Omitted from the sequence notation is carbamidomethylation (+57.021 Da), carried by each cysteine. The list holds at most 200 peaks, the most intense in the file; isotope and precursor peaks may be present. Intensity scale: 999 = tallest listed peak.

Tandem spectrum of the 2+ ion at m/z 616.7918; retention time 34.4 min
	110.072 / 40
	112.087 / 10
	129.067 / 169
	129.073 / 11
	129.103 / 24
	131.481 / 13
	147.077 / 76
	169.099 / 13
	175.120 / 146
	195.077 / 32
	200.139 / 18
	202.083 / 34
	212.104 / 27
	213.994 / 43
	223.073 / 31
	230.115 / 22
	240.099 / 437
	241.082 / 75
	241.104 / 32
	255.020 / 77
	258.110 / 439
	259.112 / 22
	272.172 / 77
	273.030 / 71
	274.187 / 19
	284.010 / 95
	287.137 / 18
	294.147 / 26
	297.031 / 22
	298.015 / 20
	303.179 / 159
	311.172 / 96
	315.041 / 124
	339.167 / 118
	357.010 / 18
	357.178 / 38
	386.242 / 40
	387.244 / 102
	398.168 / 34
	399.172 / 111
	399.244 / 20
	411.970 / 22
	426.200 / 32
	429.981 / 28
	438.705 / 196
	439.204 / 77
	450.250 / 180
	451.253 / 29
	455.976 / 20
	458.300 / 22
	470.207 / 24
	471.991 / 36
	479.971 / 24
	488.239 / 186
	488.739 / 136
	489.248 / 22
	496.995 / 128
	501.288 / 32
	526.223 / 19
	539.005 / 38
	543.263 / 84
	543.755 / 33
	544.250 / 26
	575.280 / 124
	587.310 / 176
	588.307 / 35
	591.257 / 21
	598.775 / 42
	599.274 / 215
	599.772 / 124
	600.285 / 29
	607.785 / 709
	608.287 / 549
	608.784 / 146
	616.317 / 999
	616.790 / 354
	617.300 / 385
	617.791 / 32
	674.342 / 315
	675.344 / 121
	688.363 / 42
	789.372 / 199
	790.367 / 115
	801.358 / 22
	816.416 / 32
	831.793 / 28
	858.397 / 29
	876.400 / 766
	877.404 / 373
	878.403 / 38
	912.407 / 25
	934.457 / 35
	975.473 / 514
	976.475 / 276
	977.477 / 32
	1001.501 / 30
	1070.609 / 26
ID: EQVSDSHFQR 99%
Elemental formula: C51H77N17O19 | Calculated mass: 1231.5582 Da | Mass error: +8.8 ppm | Share of listed intensity explained: 62% | Protein: Nuclear receptor corepressor 1 (NCOR1, O75376) | Protein positions: 112-121 | Observed mass: 1231.569 Da
Fragment matches:
110.07,immonium H
112.09,immonium R-17
175.12,y1
230.12,a2
240.10,b2-18
241.08,b2-17
241.10,b2-18 isotope
258.11,b2
259.11,b2 isotope
303.18,y2
339.17,b3-18
357.18,b3
426.20,b4-18
438.71,y7^2
439.20,y7^2 isotope
450.25,y3
451.25,y3 isotope
488.24,y8^2
488.74,y8^2 isotope
543.26,y9-18^2
543.76,y9-17^2
587.31,y4
607.79,p-18^2
608.29,p-18^2 isotope
608.78,p-18^2 2nd isotope
616.79,p^2
674.34,y5
675.34,y5 isotope
789.37,y6
858.40,y7-18
876.40,y7
877.40,y7 isotope
878.40,y7 2nd isotope
975.47,y8
976.48,y8 isotope
977.48,y8 2nd isotope

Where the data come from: The analysed material came from Homo sapiens. The fragments were produced by HCD.